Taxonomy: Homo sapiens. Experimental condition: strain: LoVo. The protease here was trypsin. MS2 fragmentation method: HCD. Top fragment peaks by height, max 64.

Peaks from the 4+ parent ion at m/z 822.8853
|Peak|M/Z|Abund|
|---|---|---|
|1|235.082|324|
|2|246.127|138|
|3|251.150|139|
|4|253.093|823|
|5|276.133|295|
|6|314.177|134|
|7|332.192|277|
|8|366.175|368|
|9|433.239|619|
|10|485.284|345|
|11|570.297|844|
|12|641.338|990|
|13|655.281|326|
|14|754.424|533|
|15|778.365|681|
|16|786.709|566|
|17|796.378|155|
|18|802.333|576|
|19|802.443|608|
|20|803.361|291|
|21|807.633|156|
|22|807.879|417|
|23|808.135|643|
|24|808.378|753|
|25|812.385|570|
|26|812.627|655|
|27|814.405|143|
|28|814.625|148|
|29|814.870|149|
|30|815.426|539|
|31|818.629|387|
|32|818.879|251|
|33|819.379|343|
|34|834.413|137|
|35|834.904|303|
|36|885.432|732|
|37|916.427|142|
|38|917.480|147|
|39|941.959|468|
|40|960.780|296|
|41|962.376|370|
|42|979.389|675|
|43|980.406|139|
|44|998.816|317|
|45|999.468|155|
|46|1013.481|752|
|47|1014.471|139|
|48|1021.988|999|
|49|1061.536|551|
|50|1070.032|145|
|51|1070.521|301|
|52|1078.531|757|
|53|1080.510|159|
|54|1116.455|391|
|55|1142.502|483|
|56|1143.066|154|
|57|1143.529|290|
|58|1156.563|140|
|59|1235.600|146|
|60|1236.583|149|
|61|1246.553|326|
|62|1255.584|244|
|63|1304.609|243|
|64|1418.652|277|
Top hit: N[Deamidated]HLGSYEC[Carbamidomethyl]K[Carbamyl]LC[Carbamidomethyl]LTLHNNEGSYLAHTQGK
ID confidence: secure, 99%
Other candidates: none found
Modified residues: deamidation on N1, carbamidomethylation on C8, carbamylation on K9 and carbamidomethylation on C11; Formula: C139H214N42O47S2; Calculated mass: 3287.5088 Da; Mass error: +1.0 ppm; Matched intensity: 56%; From protein: Splicing factor 3A subunit 2 (SF3A2, Q15428); Location: 49-76; Taxon: Homo sapiens; Precursor neutral mass: 3287.512 Da; Stretches of unproven order: N1-H2, G4-E7, N17-E18, G19-S20, Q26-K28
Peak annotations:
b2-H2O	235.082
int. HL	251.150
b2	253.093
y3	332.192
b3	366.175
y4	433.239
y5	570.297
y6	641.338
b6-H2O	655.281
y7	754.424
y14++	778.365
b7	802.333
precursor-NH3++++	818.629
precursor-NH3++++ 13C	818.879
y15++	834.904
y16++	885.432
y8	917.480
y17++	941.959
b8	962.376
y18-NH3++	1013.481
y18++	1021.988
y10	1061.536
y19-NH3++	1070.032
y19++	1078.531
b9-NH3	1116.455
y21-NH3++	1235.600
b10	1246.553
y12	1304.609
y13	1418.652